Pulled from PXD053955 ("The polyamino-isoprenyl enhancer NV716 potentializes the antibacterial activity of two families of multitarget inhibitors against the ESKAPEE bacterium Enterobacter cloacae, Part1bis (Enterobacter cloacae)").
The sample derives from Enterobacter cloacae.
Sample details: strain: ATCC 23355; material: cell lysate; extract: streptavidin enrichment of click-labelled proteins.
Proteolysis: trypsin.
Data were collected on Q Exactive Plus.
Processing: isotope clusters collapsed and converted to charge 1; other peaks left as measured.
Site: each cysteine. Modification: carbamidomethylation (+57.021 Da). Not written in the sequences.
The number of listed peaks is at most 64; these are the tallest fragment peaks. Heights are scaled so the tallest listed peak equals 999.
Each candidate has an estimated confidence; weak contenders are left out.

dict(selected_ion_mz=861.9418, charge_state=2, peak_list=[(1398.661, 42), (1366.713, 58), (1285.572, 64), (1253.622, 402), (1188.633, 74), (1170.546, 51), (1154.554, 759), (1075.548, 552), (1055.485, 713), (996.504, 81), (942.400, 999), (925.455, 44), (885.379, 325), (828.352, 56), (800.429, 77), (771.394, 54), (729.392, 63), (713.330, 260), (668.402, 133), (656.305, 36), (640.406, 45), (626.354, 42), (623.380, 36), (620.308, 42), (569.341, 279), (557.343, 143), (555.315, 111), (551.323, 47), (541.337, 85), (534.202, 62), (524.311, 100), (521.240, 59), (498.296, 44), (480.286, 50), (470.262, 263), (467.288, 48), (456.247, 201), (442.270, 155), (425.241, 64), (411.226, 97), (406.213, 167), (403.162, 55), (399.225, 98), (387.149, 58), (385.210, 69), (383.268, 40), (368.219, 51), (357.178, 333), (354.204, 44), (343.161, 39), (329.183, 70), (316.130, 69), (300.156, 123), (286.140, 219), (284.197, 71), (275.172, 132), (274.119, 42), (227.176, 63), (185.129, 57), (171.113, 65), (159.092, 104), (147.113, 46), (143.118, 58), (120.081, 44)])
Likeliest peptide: GLDALVVIGGDGSYMGAK
P(correct): 0.99
Formula: C75H123N19O25S; Calculated mass: 1721.8658 Da; Explained intensity: 65%; Bond coverage: 14 of 17; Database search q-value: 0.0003; Organism: Enterobacter cloacae; Observed mass: 1721.869 Da; Order not fixed by the main ion series: G1-L2, S13-Y14, G16-A17
Peak identities: 147.11 is y1+ +K, 275.17 is y3+ +GA, 406.21 is y4+ +M, 656.31 is y6+ +SY, 713.33 is y7+ +G, 828.35 is y8+ +D, 885.38 is y9+ +G, 942.40 is y10+ +G, 1055.49 is y11+ +I, 1154.55 is y12+ +V, 1253.62 is y13+ +V, 1366.71 is y14+ +L, 171.11 is b2+ +GL, 286.14 is b3+ +D, 357.18 is b4+ +A, 470.26 is b5+ +L, 668.40 is b7+ +VV, 551.32 is b6-H2O+, 143.12 is a2+, 329.18 is a4+, 442.27 is a5+, 640.41 is a7+, 185.13 is int(AL), 284.20 is int(ALV), 300.16 is int(LDA), 343.16 is int(IGGD), 383.27 is int(ALVV), 399.23 is int(DALV)